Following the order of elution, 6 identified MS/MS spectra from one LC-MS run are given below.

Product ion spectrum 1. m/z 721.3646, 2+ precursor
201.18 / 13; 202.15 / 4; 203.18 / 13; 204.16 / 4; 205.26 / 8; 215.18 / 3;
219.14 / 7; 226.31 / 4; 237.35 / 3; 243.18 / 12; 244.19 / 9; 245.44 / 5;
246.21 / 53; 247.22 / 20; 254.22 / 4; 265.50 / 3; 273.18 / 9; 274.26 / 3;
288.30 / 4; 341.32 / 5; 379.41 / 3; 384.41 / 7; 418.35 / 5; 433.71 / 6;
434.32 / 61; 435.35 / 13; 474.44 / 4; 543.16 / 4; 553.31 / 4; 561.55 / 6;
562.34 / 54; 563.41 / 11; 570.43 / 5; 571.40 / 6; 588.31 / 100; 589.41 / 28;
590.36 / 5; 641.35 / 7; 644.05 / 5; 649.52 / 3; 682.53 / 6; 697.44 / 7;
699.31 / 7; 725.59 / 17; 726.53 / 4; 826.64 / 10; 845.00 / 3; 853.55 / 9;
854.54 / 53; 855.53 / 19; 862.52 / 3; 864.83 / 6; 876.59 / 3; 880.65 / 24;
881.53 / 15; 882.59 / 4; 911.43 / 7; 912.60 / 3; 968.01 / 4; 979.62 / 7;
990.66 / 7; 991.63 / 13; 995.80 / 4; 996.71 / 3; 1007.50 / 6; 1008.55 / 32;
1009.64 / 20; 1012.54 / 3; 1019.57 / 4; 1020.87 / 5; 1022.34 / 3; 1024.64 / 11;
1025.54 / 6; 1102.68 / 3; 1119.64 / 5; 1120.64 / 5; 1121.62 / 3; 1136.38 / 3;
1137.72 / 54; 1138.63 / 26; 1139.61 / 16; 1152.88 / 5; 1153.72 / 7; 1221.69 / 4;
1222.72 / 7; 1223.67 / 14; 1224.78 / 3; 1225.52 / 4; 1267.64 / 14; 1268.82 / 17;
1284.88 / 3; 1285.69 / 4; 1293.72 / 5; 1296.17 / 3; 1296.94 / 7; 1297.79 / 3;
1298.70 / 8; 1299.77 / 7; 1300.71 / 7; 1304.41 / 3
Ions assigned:
418.35 → y3 +QDR
588.31 → y5 +GL
880.65 → y7 +YE
1008.55 → y8 +Q
434.32 → b1 +[iTRAQ8plex]-E
562.34 → b2 +Q
725.59 → b3 +Y
854.54 → b4 +E
911.43 → b5 +G
1024.64 → b6 +L
1267.64 → b8 +QD
273.18 → y2-NH3
570.43 → y5-H2O
571.40 → y5-NH3
862.52 → y7-H2O
1007.50 → b6-NH3
697.44 → a3
435.35 → b1 13C
563.41 → b2 13C
589.41 → y5 13C
726.53 → b3 13C
855.53 → b4 13C
881.53 → y7 13C
912.60 → b5 13C
1009.64 → y8 13C
1025.54 → b6 13C
Top hit: [iTRAQ8plex]-EQYEGLQDR
Confidence: high, 99%
Other candidates: none

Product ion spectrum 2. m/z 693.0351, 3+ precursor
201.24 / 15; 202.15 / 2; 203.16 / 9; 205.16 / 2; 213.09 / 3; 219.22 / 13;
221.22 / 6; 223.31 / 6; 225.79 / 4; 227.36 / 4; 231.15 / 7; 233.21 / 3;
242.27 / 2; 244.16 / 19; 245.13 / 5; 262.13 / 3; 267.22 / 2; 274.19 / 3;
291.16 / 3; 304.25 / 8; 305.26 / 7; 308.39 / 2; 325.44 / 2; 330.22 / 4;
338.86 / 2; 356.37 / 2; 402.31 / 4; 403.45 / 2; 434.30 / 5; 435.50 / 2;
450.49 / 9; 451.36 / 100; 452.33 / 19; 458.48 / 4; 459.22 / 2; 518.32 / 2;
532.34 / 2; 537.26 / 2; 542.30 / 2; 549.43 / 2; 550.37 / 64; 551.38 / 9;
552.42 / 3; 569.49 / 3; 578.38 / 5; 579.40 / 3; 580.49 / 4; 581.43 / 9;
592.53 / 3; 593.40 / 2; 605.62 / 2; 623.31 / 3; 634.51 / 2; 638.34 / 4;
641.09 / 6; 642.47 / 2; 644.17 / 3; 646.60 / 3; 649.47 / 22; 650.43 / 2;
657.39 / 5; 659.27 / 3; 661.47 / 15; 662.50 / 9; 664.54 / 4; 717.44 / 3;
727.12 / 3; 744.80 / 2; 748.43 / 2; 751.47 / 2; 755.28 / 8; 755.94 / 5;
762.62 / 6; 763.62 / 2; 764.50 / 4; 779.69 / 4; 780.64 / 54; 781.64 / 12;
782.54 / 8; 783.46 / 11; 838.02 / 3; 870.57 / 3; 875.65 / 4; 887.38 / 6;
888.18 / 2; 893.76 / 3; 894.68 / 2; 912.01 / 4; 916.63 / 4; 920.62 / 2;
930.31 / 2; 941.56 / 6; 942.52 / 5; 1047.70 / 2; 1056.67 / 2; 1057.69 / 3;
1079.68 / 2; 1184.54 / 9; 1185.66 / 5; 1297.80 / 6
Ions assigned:
451.36 → y1 +K[iTRAQ8plex]
550.37 → y2 +V
780.64 → y4 +TE
893.76 → y5 +I
581.43 → b2 +[iTRAQ8plex]-EM[Oxidation]
783.46 → b4 +TT
870.57 → b5 +S
941.56 → b6 +A
1056.67 → b7 +D
1184.54 → b8 +Q
1297.80 → b9 +I
649.47 → b9 2+
661.47 → y3-H2O
755.28 → b11-H2O 2+ or a4
452.33 → y1 13C
551.38 → y2 13C
781.64 → y4 13C
894.68 → y5 13C
1185.66 → b8 13C
Top hit: [iTRAQ8plex]-EM[Oxidation]TTSADQITEVK[iTRAQ8plex]
Confidence: high, 99%
Other candidates: none

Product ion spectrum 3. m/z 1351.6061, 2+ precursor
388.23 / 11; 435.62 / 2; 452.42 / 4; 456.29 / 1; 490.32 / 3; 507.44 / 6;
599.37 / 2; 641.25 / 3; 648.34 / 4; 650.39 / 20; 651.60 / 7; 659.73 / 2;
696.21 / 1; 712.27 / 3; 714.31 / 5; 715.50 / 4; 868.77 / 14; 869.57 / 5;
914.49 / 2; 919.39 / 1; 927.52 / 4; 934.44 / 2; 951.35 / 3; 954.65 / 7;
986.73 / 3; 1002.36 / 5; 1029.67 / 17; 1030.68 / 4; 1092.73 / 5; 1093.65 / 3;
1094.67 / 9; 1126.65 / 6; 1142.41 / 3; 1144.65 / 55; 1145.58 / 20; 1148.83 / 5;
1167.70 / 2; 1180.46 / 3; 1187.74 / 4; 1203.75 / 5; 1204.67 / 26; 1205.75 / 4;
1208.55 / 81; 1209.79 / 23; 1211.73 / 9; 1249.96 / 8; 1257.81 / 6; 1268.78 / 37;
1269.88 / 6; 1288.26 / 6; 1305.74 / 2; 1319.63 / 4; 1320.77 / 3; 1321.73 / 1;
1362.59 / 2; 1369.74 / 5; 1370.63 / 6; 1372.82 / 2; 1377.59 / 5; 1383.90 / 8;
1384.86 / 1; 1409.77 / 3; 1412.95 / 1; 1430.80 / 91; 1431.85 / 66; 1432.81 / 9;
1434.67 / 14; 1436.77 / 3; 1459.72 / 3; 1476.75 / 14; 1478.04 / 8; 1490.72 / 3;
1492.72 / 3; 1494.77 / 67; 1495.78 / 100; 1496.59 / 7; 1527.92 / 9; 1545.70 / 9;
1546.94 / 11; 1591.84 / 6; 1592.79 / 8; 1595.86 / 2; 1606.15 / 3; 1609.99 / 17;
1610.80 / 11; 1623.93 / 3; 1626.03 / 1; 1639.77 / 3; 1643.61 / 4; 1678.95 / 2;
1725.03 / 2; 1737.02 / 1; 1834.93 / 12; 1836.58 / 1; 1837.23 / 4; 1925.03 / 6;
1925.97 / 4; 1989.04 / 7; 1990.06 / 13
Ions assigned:
490.32 → y4
868.77 → y8
1211.73 → y11 +PVM[Oxidation]
1268.78 → y12 +G
1494.77 → y14 +PE
1609.99 → y15 +D
1725.03 → y16 +D
452.42 → b1 +[iTRAQ8plex]-M[Oxidation]
599.37 → b2 +F
1208.55 → b7
1305.74 → b8 +P
1434.67 → b9 +E
1834.93 → b13
1476.75 → y14-H2O
1591.84 → y15-H2O
1592.79 → y15-NH3
869.57 → y8 13C
1269.88 → y12 13C
1610.80 → y15 13C
Top hit: [iTRAQ8plex]-M[Oxidation]FDYTDDPEGPVM[Oxidation]PGSHSVER
Confidence: high, 99%
Other candidates: none

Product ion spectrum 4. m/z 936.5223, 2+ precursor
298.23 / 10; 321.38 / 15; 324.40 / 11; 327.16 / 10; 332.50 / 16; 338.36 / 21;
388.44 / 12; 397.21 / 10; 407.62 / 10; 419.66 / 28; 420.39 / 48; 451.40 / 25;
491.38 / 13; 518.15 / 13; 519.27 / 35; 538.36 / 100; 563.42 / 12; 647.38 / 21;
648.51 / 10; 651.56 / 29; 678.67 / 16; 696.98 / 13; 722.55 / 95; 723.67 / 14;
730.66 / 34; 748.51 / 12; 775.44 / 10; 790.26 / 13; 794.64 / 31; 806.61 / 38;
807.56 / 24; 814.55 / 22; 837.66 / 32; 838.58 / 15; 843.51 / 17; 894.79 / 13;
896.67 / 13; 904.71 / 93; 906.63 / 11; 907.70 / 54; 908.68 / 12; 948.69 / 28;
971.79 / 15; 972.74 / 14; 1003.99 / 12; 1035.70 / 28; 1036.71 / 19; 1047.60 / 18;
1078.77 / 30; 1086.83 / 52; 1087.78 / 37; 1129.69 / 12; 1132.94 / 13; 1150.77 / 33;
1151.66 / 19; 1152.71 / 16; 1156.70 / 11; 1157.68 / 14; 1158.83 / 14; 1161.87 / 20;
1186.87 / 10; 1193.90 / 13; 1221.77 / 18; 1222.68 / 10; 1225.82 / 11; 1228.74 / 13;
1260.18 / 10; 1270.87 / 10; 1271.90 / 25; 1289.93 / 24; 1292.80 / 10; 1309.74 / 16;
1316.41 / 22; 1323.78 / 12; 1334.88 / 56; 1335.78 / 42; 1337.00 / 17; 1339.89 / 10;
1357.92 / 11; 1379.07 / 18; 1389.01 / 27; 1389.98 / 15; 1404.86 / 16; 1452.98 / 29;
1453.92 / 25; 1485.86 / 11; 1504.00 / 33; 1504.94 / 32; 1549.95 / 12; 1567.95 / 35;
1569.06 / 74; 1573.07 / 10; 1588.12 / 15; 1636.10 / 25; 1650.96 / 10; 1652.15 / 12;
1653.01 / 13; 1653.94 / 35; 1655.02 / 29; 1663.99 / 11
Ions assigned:
451.40 → y1 +K[iTRAQ8plex]
538.36 → y2 +S
651.56 → y3 +I
722.55 → y4 +A
837.66 → y5 +D
1078.77 → y7 +LQ
1225.82 → y8 +M[Oxidation]
1452.98 → y10 +VQ
420.39 → b1 +[iTRAQ8plex]-D
519.27 → b2 +V
647.38 → b3 +Q
794.64 → b4 +M[Oxidation]
907.70 → b5 +L
1035.70 → b6 +Q
1150.77 → b7 +D
1221.77 → b8 +A
1334.88 → b9 +I
948.69 → y6-NH3
1404.86 → b10-NH3
491.38 → a2
648.51 → b3 13C
723.67 → y4 13C
838.58 → y5 13C
908.68 → b5 13C
1036.71 → b6 13C
1151.66 → b7 13C
1222.68 → b8 13C
1335.78 → b9 13C
1453.92 → y10 13C
Top hit: [iTRAQ8plex]-DVQM[Oxidation]LQDAISK[iTRAQ8plex]
Confidence: high, 99%
Other candidates: none

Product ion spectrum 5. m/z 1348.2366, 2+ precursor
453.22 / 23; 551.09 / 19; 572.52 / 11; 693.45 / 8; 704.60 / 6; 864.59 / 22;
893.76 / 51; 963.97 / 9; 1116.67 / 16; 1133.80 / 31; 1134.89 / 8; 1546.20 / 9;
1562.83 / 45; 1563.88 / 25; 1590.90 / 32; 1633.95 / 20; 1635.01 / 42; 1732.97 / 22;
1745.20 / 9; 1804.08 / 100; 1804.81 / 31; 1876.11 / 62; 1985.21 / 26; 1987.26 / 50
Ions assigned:
704.60 → y6
1562.83 → y14
1633.95 → y15 +A
1732.97 → y16 +V
1804.08 → y17 +A
693.45 → b4
963.97 → b7 +QAA
1133.80 → b9 +VA
572.52 → y5-NH3
893.76 → y17-H2O 2+
1985.21 → y19-H2O
1116.67 → b9-NH3
864.59 → a6
1134.89 → b9 13C
1563.88 → y14 13C
Top hit: [iTRAQ8plex]-FVAAQAAVAPAEELAFTDSLITR
Confidence: fairly high, 90%
Other candidates: none

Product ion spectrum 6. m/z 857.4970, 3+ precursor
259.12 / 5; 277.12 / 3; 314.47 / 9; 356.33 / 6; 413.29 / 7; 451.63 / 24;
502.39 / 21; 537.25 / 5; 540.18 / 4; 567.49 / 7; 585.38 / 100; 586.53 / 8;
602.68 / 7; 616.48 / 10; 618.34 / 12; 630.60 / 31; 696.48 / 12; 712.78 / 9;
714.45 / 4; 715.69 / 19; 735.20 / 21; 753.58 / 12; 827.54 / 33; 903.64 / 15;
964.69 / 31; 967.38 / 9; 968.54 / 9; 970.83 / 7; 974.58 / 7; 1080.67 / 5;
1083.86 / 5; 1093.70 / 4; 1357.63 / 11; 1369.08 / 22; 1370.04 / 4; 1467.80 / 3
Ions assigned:
585.38 → y5
714.45 → y6 +E
827.54 → y7 +L
974.58 → y8 +F
630.60 → b3 +[iTRAQ8plex]-VLL
970.83 → b7
1083.86 → b8 +I
1369.08 → b11 +TAI
1467.80 → b12 +V
567.49 → y5-H2O
696.48 → y6-H2O
602.68 → a3
586.53 → y5 13C
1370.04 → b11 13C
Top hit: [iTRAQ8plex]-VLLPEGGITAIVEFLEPLEAR
Confidence: fairly high, 90%
Other candidates: none

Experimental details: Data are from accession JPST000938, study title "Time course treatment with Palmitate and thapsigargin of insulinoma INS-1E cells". The sample was taken from Rattus rattus. Cleaved with trypsin. Data were collected with CID fragmentation on LTQ Orbitrap Velos. Fragment m/z values are accurate only to about 0.5.